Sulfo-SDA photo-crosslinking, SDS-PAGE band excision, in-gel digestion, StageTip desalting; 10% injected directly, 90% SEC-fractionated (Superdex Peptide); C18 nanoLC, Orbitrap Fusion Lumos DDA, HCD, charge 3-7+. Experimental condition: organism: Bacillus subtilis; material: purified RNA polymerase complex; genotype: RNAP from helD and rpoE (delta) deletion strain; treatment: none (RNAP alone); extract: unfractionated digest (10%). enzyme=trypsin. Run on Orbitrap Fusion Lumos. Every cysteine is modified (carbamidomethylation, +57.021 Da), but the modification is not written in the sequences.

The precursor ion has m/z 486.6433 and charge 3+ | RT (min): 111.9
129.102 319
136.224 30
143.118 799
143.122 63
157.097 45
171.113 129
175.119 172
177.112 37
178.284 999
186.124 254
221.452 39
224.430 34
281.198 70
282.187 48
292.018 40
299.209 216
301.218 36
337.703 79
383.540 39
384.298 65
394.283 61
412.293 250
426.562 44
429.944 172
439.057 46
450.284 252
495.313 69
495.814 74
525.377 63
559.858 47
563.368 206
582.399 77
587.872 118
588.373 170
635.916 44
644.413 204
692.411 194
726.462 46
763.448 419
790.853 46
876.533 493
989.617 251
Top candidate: GILGKIIAEIFKR (confidence 99%)
Modified residues: none
Chemical formula: C69H120N18O16
Precursor mass error: -3.4 ppm
Matched intensity: 68%
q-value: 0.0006
Precursor neutral mass: 1456.908 Da
Ion assignments:
| m/z | ion |
|---|---|
| 143.12 | a2 |
| 876.53 | y7 |
| 763.45 | y6 |
| 186.12 | int. GK |
| 450.28 | y3 |
| 989.62 | y8 |
| 412.29 | int. ILGK |
| 299.21 | int. LGK |
| 563.37 | y4 |
| 644.41 | y11 2+ |
| 692.41 | y5 |
| 429.94 | y11 3+ |
| 175.12 | y1 |
| 588.37 | y10 2+ iso1 |
| 171.11 | b2 |
| 587.87 | y10 2+ |
| 337.70 | y5-H2O 2+ |
| 582.40 | b6 |
| 495.81 | y8 2+ iso1 |
| 495.31 | y8 2+ |
| 282.19 | y4 2+ |